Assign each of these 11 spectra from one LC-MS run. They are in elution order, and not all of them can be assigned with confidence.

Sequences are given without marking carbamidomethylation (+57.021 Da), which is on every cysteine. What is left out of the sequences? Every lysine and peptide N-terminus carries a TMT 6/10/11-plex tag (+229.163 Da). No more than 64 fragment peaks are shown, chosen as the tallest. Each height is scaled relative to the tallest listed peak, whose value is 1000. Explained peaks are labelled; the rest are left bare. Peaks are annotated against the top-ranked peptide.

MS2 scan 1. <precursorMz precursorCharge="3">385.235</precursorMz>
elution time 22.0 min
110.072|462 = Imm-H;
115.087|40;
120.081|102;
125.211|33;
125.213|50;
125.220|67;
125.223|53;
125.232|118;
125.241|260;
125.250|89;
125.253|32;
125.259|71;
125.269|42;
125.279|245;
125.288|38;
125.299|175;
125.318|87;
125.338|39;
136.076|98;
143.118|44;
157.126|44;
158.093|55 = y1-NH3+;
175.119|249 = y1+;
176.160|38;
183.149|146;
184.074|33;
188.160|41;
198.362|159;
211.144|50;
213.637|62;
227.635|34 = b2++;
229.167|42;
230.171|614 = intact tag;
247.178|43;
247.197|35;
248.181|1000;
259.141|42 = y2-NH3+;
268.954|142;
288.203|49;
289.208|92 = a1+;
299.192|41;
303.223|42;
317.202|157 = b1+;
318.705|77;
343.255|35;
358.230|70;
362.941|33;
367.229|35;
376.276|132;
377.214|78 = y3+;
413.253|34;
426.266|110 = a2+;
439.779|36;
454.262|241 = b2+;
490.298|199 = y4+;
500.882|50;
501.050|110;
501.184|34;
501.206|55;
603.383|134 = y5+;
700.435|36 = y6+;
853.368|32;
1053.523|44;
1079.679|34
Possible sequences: {"SHPLITTR": "90%"}
PTMs: only the fixed ones
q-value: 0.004
Source protein: Syntrophin alpha 1 (SNTA1, A0A8C4YXU1)

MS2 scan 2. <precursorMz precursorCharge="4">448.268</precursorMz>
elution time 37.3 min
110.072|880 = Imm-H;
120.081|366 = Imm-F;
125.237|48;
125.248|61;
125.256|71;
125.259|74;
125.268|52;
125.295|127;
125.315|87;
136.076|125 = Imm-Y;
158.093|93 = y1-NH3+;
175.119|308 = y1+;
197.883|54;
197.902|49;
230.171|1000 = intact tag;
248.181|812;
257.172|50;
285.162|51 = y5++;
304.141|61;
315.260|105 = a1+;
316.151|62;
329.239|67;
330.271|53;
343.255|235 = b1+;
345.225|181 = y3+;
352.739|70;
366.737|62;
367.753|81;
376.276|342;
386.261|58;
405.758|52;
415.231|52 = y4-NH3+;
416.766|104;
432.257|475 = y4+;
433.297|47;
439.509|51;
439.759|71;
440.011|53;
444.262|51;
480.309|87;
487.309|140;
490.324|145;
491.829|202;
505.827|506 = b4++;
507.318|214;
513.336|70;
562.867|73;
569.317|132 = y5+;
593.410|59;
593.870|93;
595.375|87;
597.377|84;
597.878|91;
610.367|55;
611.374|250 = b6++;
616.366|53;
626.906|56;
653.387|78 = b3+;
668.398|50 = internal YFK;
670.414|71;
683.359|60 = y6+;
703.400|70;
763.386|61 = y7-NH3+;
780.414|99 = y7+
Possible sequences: {"IYFKPNHSGLR": "98%"}
PTMs: only the fixed ones
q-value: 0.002
Source protein: protein-glutamine gamma-glutamyltransferase (tgm2b, A0A8C5CDH1)

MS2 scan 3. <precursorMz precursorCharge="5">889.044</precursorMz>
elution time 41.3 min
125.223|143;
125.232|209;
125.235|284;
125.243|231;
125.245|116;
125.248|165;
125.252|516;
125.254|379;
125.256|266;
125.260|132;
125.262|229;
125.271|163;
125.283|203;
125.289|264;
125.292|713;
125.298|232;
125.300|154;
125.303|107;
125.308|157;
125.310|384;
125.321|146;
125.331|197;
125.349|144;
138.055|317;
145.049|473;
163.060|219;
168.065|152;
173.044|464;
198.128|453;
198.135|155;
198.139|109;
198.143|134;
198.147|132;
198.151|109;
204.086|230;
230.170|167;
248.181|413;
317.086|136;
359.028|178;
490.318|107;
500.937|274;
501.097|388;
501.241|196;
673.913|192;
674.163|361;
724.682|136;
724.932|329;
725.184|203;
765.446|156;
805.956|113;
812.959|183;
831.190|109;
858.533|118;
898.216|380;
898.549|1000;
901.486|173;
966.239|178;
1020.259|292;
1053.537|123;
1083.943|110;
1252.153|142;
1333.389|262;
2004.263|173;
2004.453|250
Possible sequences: no reliable match

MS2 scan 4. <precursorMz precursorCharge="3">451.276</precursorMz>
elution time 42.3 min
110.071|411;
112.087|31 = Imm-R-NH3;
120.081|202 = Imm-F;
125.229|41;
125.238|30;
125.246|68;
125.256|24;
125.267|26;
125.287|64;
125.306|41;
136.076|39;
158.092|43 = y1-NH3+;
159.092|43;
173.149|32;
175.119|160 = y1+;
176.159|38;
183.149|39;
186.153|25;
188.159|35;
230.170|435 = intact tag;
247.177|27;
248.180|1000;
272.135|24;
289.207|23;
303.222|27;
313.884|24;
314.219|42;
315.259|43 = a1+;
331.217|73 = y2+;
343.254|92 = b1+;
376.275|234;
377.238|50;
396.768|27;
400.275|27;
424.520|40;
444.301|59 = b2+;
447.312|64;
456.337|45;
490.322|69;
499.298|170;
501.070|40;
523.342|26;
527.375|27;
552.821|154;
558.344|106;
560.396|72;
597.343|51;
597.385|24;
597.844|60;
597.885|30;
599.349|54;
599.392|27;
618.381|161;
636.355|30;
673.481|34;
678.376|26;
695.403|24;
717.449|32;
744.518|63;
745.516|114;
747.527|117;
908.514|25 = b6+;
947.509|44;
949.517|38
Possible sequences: {"LTSMFVLRR": "45%"}

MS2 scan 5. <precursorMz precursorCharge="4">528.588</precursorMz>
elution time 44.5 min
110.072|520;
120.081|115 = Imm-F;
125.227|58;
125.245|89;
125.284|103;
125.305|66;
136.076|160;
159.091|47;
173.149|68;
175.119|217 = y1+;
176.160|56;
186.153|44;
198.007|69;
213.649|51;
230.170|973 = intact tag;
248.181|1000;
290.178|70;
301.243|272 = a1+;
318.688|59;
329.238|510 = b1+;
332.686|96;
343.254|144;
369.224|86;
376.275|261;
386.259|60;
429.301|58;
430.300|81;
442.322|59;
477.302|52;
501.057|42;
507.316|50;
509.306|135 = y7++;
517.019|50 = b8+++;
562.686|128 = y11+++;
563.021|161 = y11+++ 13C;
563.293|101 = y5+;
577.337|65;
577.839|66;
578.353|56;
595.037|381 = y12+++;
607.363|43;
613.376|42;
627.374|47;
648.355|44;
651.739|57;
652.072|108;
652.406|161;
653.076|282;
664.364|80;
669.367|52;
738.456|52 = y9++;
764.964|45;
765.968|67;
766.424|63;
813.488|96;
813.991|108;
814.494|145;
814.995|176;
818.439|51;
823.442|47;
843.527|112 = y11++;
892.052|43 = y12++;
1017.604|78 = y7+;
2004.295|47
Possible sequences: {"VPPLTKPKPGSFR": "80%"}

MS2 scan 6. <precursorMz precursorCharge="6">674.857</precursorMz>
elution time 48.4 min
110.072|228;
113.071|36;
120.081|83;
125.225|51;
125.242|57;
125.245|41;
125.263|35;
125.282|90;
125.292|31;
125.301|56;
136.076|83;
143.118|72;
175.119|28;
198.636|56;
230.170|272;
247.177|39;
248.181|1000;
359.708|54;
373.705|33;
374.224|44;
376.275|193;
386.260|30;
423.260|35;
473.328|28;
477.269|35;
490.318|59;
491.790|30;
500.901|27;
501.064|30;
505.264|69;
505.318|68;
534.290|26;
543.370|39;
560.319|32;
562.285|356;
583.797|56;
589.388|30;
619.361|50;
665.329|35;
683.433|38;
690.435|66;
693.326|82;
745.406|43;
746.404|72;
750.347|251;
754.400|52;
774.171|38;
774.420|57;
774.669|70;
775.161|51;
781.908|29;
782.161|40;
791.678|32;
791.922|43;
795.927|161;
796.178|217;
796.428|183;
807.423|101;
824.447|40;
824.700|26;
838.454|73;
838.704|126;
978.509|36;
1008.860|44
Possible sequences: no reliable match

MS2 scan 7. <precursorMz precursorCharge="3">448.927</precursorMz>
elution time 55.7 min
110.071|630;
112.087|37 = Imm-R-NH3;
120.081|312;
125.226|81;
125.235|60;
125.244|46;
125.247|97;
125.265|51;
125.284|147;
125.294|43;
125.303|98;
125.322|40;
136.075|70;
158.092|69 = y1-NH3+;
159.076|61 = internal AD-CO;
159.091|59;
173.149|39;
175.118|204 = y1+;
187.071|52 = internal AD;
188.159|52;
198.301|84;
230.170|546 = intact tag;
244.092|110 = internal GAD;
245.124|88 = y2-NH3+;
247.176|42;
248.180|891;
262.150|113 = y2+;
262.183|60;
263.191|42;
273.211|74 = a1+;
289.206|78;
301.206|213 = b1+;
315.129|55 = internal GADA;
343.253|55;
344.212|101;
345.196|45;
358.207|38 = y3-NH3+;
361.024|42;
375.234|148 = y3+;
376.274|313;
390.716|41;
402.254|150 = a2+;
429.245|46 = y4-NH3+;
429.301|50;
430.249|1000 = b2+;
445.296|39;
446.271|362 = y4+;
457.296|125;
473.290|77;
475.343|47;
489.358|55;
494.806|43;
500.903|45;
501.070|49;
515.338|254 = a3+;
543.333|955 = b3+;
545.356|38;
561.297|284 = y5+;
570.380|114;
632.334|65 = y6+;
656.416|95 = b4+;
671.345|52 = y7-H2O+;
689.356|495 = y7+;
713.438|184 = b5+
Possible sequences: {"AELIGADALSR": "99%"}
PTMs: only the fixed ones
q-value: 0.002
Source protein: Hemoglobin subunit alpha-1 (hba1, P84609)

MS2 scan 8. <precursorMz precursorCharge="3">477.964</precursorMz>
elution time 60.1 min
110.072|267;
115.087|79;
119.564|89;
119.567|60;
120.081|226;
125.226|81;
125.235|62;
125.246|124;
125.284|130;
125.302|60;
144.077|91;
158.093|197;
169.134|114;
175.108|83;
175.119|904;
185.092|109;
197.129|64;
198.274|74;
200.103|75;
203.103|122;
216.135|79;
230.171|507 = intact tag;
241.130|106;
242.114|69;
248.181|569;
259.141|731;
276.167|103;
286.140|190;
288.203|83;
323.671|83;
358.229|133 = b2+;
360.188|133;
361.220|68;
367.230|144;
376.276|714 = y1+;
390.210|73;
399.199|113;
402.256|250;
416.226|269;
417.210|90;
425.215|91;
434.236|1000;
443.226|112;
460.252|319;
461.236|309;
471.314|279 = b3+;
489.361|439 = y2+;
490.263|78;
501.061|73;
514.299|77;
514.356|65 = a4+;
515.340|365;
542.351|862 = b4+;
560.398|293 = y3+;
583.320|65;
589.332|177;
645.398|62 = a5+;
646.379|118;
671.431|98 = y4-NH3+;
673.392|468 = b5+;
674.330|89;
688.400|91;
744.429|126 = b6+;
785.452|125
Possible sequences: {"GAIAMAQALK": "98%"}
PTMs: only the fixed ones
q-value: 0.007
Source protein: Ran GTPase activating protein 1 (RANGAP1, A0A8C5B5C0)

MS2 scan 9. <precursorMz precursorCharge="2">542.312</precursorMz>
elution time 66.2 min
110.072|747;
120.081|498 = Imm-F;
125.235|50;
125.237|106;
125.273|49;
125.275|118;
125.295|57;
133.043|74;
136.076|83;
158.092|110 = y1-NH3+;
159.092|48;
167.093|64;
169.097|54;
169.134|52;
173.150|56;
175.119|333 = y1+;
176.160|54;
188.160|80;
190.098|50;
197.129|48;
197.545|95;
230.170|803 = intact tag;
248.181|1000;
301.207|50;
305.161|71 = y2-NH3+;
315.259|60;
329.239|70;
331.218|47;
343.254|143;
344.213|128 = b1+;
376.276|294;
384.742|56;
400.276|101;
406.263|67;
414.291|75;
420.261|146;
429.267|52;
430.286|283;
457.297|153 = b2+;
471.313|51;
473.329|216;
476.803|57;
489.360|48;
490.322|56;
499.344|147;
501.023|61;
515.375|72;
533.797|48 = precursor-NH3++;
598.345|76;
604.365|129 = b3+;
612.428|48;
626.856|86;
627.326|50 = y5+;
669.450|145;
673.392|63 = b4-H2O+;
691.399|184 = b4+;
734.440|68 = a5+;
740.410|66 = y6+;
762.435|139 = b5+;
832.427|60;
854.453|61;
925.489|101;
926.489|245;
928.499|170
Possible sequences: {"NLFSAFR": "85%"}
PTMs: only the fixed ones
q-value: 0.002

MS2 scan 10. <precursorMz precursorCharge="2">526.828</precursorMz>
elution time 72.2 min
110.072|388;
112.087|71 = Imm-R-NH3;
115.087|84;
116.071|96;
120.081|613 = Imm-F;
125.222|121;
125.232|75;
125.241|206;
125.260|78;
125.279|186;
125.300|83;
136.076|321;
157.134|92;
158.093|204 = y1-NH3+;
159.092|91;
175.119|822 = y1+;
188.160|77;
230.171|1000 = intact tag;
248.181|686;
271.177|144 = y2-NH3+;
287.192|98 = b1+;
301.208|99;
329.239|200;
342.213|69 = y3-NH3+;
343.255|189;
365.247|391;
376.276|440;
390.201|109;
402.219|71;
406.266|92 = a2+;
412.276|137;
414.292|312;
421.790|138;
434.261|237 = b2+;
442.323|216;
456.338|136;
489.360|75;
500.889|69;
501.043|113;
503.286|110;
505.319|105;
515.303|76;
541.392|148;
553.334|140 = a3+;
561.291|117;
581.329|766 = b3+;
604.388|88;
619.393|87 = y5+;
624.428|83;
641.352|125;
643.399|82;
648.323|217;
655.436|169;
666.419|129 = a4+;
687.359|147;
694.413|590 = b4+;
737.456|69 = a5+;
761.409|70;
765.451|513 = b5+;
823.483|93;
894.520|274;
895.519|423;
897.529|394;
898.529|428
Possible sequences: {"GFFIALR": "90%"}
PTMs: only the fixed ones
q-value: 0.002
Source protein: Epidermal growth factor receptor substrate 15-like 1 (LOC115548377, A0A8C5A5H9)

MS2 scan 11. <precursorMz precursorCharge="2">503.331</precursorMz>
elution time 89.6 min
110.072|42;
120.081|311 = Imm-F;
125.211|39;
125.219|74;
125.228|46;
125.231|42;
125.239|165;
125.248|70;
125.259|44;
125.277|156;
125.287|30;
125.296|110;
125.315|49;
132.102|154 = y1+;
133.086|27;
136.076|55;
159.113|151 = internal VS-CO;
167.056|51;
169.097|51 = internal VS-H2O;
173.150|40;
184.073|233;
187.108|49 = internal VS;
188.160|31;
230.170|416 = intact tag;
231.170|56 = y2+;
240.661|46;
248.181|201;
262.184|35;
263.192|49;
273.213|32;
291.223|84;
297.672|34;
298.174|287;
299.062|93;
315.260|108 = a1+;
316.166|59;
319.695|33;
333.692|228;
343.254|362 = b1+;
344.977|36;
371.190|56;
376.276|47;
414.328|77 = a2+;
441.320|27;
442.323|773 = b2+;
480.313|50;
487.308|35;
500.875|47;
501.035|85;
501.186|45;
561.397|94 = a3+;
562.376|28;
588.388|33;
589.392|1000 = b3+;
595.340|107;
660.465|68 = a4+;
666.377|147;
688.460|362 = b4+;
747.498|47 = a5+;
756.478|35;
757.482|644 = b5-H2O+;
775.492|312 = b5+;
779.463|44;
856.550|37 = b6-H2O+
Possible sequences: {"LVFVSVI": "80%"}

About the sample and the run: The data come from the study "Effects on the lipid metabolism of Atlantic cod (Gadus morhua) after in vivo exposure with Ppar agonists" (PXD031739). organism=Gadus morhua. Juvenile male Atlantic cod were injected with the Ppar agonists WY-14,643 or GW501516 at low and high dose, or with solvent control. Liver proteomics with TMT 10-plex labelling was used to study effects on lipid metabolism. Sample conditions: material: liver. The proteins underwent trypsin digestion. Which instrument and fragmentation? Q Exactive and HCD.